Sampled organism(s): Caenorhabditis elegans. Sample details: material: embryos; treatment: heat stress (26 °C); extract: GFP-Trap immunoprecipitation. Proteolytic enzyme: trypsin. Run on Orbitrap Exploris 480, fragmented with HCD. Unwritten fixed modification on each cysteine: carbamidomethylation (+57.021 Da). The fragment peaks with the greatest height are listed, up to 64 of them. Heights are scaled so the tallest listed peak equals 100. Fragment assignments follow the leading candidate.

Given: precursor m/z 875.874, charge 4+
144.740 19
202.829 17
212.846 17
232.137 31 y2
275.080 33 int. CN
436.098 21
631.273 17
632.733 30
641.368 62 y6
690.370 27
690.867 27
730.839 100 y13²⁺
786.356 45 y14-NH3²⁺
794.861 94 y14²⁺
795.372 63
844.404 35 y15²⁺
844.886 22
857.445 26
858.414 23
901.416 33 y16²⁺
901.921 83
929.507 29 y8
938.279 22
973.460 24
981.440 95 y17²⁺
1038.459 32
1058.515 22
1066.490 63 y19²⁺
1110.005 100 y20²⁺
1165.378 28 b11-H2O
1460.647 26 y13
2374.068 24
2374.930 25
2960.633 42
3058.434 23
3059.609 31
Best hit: TSECNCDATGSVSGICNVQGGQCECKPNVVGR (0.90)
Chemical formula: C134H222N46O54S5
Calculated mass: 3499.4643 Da
Bond coverage: 10 of 31
Source protein: Laminin subunit beta-1 (lam-1, O44565)
Protein's organism: Caenorhabditis elegans
Stretches of unproven order: T1-V12, G14-I15, G20-E24, C25-K26, P27-V30, G31-R32